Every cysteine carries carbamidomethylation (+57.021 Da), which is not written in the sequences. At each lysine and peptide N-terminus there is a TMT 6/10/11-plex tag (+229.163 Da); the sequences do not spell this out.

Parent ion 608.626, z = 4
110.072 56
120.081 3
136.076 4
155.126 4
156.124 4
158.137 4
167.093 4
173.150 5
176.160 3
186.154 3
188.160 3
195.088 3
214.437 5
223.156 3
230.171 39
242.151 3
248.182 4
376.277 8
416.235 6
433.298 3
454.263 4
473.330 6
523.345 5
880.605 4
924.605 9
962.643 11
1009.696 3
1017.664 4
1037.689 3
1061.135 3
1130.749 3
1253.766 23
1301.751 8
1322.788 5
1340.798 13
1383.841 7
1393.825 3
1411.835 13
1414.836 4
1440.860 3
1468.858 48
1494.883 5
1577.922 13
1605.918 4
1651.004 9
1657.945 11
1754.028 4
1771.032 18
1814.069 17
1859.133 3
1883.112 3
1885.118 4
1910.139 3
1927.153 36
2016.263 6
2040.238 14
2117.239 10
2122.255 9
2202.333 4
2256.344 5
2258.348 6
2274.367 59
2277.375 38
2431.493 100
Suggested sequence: ADTIAKNELHKFK
Probability correct: 0.90
PTMs: only the fixed ones | Elemental formula: C100[13C]16H191N23[15N]4O28 | Theoretical neutral mass: 2430.4770 Da | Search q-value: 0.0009 | Protein match: Septin-11 (SEPTIN11, Q9NVA2) | Protein positions: 185-197 | Species: Homo sapiens | Residues the ladder does not order: A1-D2, T3-E8
Ion assignments:
110.072  imm. H
120.081  imm. F
230.171  cleaved tag
376.277  y1
416.235  b2
523.345  y2
880.605  y3
1017.664  y4
1130.749  y5
1301.751  b8
1414.836  b9
2016.263  y11
2431.493  p

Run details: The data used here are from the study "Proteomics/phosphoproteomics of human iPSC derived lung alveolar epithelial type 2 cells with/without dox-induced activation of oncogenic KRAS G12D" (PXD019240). Organism of origin: Homo sapiens. Sample details: strain: iPSC line with NKX2-1 GFP and SFTPC tdTomato reporters; material: iPSC-derived alveolar epithelial type 2 cells; genotype: doxycycline-inducible KRAS G12D in AAVS1; extract: whole proteome; tmt mix: doxycycline vs vehicle. Proteolysis: trypsin. MS/MS acquired on Q Exactive HF-X. Peaks come from MaxQuant's processed lists, in which most multiply charged fragments are given as 1+.